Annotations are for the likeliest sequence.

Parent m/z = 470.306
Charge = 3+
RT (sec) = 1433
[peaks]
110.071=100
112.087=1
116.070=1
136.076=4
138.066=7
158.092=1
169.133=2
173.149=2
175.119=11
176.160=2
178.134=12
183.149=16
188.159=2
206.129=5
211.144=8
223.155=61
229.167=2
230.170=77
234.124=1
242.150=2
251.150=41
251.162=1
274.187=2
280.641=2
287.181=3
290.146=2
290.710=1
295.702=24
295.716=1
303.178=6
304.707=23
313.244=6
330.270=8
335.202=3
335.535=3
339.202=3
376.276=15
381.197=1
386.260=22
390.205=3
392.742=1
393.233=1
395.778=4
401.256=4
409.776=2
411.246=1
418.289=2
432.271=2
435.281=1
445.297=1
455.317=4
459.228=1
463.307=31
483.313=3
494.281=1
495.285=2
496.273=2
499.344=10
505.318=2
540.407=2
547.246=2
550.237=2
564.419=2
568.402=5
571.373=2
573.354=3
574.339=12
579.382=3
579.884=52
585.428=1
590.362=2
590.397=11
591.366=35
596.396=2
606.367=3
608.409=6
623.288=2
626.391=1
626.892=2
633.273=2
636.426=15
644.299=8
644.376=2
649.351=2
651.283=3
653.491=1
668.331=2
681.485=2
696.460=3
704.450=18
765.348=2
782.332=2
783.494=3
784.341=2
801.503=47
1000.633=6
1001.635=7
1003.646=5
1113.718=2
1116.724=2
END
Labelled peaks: imm H 110.071 | int PL-CO 183.149 | int PL 211.144 | a2 223.155 | intact tag 230.170 | int LQ 242.150 | b2 251.150 | y3-H2O++ 287.181 | b3-H2O++ 295.702 | b3++ 304.707 | int PLQ 339.202 | y1 376.276 | y5-NH3++ 392.742 | y5++ 401.256 | b5++ 409.776 | y2-H2O 445.297 | int K(+229.16)P 455.317 | y2 463.307 | int LK(+229.16)P 568.402 | y6-NH3++ 571.373 | y3-H2O 573.354 | y3-NH3 574.339 | y6++ 579.884 | b3-H2O 590.397 | y3 591.366 | b3 608.409 | y7++ 636.426 | int LK(+229.16)PL 681.485 | int K(+229.16)PLQ 696.460 | y4 704.450 | y5-H2O 783.494 | y5 801.503
Interpretation: HLK(+229.16)PLQSK(+229.16) (confidence 99%)
Modified residues: a TMT 6/10/11-plex tag on K3 and a TMT 6/10/11-plex tag on K8; Calculated mass: 1407.8968 Da; Intensity explained: 74%; Bond coverage: 7 of 7; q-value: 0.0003; Precursor neutral mass: 1407.896 Da; Residues whose order the peaks leave open: none

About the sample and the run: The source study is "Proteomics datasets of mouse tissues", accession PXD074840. The biological material was derived from Mus musculus. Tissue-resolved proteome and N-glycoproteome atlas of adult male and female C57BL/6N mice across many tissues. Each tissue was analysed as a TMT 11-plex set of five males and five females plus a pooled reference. The sample: strain: C57BL/6N; sex: male and female mixed in TMT set. Proteolysis: trypsin. MS2 spectra: HCD, acquired on Orbitrap Exploris 240.